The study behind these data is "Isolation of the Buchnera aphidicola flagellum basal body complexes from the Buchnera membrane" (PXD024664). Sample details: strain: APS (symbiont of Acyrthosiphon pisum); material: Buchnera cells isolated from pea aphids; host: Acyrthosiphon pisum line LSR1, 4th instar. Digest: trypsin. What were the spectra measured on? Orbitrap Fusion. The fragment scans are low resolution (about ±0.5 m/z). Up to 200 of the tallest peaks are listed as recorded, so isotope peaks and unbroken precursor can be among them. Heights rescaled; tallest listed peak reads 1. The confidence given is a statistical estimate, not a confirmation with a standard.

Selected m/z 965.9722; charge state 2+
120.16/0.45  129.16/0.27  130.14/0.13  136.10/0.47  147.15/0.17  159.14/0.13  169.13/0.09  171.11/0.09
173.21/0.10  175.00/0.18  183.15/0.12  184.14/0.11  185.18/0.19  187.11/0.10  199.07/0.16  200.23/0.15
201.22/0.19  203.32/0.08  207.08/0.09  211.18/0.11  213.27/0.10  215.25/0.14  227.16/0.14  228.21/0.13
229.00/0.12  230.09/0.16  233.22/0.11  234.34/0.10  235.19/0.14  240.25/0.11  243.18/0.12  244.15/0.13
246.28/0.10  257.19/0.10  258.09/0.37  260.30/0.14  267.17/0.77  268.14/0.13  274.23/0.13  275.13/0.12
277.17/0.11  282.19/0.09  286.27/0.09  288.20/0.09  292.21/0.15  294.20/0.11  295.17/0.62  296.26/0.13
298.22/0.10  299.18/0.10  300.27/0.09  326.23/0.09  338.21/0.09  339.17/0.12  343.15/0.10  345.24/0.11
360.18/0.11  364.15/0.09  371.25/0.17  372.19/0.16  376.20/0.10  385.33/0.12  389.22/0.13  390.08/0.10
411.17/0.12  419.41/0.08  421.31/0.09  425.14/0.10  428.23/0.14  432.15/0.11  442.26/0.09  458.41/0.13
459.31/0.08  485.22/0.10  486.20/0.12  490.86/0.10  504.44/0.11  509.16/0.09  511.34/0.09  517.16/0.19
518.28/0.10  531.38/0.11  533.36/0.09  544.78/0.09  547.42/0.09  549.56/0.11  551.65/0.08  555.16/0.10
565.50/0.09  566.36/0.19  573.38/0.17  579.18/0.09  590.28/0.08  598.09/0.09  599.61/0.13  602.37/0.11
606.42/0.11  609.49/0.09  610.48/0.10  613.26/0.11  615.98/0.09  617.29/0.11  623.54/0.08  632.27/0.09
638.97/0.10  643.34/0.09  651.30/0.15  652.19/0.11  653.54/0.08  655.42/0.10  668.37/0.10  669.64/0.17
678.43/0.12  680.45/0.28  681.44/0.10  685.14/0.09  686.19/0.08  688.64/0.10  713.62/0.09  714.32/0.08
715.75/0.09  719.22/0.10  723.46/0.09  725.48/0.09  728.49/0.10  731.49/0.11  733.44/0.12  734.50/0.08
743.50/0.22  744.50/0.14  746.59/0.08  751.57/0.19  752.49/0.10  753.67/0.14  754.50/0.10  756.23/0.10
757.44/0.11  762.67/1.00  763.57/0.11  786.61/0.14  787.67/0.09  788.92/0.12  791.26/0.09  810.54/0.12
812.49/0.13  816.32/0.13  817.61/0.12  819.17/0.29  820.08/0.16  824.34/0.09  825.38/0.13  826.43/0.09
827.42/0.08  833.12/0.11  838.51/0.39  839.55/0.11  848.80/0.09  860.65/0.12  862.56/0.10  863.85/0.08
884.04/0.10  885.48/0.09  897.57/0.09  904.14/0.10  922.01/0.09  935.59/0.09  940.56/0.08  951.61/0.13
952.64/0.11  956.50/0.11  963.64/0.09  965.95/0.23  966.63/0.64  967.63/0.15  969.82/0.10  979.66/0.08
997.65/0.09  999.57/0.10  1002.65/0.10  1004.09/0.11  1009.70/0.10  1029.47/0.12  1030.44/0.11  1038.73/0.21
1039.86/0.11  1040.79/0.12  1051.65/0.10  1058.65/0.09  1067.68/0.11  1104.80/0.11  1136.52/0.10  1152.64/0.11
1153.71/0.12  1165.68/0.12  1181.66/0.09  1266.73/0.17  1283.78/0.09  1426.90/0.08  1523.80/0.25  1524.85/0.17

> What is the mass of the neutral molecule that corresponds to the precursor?
Take the m/z, subtract 1.00728, multiply what remains by 2, and you get 1929.930 Da.

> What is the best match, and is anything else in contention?
FFLPC(cam)NNSLSAYQELK
How sure: confident

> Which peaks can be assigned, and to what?
762.67 y13++, 267.17 a2, 295.17 b2, 136.10 imm Y, 838.51 y7, 680.45 y5, 129.16 y1-H2O, 1523.80 y13, 147.15 y1, 1524.85 y13 isotope, 1266.73 y11, 260.30 y2, 389.22 y3, 951.61 y8, 733.44 y6-H2O, 1152.64 y10, 277.17 b2-H2O, 839.55 y7 isotope, 681.44 y5 isotope

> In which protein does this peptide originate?
Anthranilate synthase component 1 (trpE, Q5GL26), residues 281 to 296.

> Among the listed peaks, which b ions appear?
b2.

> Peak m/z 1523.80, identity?
The peak at m/z 1523.80 is the ion y13, which here means the last 13 residues (PCNNSLSAYQELK), charge 1+.